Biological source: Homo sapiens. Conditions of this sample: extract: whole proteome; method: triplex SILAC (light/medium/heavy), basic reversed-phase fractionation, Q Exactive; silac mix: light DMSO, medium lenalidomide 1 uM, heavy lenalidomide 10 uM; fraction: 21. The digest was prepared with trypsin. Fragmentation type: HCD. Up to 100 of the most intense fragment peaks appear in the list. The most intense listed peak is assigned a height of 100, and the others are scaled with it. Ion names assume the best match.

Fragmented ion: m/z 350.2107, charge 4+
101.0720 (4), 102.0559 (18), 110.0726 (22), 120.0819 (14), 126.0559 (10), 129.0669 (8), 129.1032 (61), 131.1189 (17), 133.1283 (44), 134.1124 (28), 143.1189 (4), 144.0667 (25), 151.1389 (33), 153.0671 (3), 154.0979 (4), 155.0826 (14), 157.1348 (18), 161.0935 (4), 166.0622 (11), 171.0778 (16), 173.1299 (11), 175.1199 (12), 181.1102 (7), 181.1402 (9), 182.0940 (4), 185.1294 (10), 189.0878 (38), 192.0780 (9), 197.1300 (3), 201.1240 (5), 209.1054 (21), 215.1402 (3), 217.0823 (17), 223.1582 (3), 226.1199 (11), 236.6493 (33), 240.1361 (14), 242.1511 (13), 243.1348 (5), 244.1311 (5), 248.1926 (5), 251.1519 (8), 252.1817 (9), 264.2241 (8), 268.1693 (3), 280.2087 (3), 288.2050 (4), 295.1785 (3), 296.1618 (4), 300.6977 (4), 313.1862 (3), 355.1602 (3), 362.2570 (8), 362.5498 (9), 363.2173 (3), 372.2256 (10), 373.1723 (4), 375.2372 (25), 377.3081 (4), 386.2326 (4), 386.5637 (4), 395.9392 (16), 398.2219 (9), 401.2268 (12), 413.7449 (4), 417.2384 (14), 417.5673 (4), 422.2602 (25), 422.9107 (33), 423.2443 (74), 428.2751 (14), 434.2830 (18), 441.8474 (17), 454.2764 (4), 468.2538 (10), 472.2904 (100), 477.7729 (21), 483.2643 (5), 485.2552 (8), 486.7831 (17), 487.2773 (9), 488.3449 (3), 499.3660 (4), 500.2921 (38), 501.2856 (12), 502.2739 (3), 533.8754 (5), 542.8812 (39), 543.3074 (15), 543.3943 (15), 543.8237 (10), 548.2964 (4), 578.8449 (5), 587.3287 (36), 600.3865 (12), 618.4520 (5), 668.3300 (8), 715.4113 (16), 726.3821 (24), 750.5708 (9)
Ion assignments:
  175.12 y1
  288.21 y2
  375.24 y3
  472.29 y4
  236.65 y4^2+
  600.39 y5
  300.70 y5^2+
  715.41 y6
  422.26 y7^2+
  486.78 y8^2+
  362.55 y9^3+
  578.84 y10^2+
  386.23 y10^3+
  242.15 b2
  313.19 b3
  454.28 y4-H2O
  413.74 y7-NH3^2+
  477.77 y8-H2O^2+
  295.18 b3-H2O
  296.16 b3-NH3
  372.23 int(KDK)
  373.17 int(EKD)
  101.07 immonium Q
  102.06 immonium E
  386.56 y10^3+ iso1
Peptide: LQALEKDKPSLR - firm, 99%
Elemental formula: C61H108N18O19 | Theoretical neutral mass: 1396.8038 Da | Matched intensity: 26% | Backbone bonds with an ion: 10 of 11 | Organism: Homo sapiens | Precursor neutral mass: 1396.814 Da | Stretches of unproven order: L1-Q2